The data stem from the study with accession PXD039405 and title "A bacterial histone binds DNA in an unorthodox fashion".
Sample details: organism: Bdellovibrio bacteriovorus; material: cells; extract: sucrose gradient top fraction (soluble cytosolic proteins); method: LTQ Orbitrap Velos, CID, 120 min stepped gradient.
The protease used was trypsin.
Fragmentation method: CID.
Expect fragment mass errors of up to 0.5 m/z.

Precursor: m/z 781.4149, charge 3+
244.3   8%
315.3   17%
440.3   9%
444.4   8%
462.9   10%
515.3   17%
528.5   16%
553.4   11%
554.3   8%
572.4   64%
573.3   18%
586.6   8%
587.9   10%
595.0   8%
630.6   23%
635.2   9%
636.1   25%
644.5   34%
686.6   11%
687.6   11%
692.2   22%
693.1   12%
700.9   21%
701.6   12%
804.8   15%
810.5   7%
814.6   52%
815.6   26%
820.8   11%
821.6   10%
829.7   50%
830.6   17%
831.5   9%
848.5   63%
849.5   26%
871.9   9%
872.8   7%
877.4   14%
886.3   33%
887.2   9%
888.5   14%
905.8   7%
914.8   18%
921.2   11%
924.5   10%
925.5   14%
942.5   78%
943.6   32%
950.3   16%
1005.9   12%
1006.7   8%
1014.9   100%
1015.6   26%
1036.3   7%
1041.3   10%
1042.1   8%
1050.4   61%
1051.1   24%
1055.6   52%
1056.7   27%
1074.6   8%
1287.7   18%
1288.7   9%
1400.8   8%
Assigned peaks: 244.3 = y2, 315.3 = y3, 444.4 = y4, 515.3 = y5, 814.6 = y8, 942.5 = y9, 1055.6 = y10, 528.5 = y10++, 635.2 = y13++, 804.8 = y16++, 848.5 = b7, 1074.6 = b9, 595.0 = b11++, 1287.7 = b12, 644.5 = b12++, 1400.8 = b13, 700.9 = b13++, 829.7 = b15++, 914.8 = b17++, 950.3 = b18++, 1014.9 = b19++, 1050.4 = b20++, 924.5 = y9-H2O, 925.5 = y9-NH3, 692.2 = b13-H2O++, 905.8 = b17-H2O++, 1041.3 = b20-H2O++, 572.4 = y6 or b5, 886.3 = y17++ or b16++, 815.6 = y8 13C, 849.5 = b7 13C, 943.6 = y9 13C, 1056.7 = y10 13C, 1288.7 = b12 13C
Top candidate: TK[Carbamidomethyl]DGIYLPEGGVIQEIGAEAPK
How sure: fair
Also possible: TKD[Carbamidomethyl]GIYLPEGGVIQEIGAEAPK, speculative
Same sequence; the site is what is uncertain.
Neutral mass: 2341.223 Da